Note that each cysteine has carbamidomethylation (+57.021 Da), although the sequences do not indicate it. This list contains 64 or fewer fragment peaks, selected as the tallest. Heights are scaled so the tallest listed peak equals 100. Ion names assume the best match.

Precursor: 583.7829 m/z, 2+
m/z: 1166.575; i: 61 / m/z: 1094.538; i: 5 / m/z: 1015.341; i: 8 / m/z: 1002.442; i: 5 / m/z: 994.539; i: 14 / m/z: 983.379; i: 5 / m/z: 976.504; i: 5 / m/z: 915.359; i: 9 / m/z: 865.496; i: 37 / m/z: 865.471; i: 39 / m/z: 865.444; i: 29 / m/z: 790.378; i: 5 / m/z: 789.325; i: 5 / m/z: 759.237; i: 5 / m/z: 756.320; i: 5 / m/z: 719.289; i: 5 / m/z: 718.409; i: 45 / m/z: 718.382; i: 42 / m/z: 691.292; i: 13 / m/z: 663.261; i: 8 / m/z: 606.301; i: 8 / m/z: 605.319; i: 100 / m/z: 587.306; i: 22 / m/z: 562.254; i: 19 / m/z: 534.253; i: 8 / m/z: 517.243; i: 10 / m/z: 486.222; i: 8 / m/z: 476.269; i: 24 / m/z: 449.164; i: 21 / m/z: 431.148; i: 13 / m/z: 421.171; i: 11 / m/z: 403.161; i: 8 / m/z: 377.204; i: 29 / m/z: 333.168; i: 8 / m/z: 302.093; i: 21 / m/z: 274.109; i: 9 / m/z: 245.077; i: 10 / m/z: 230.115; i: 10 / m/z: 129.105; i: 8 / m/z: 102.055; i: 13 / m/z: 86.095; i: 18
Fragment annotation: 605.319 y5 | 718.409 y6 | 865.471 y7 | 377.204 y3 | 476.269 y4 | 587.306 y5-18 | 302.093 b3 | 449.164 b4 | 562.254 b5 | 86.095 L/I immonium | 102.055 E immonium | 431.148 b4-18 | 691.292 b6 | 421.171 a4 | 534.253 a5 | 976.504 y8-18 | 1002.442 b9-18
Top hit: N[Deamidated]GEFIEVTEK
ID confidence: 98%
Mods: deamidation on N1
Elemental formula: C51H79N11O20
Explained intensity: 56%
Bond coverage: 5 of 9
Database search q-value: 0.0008
Source protein: Alkyl hydroperoxide reductase C (ahpC, A0A7X1HSQ3)
Residues: 18-27
Protein's organism: Klebsiella pneumoniae
Measured neutral mass: 1165.551 Da

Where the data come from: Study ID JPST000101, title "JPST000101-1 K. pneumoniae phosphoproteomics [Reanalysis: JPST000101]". The biological material was derived from Klebsiella pneumoniae. Sample conditions: extract: phosphopeptide enrichment. Protease: trypsin. Instrument: TripleTOF 5600.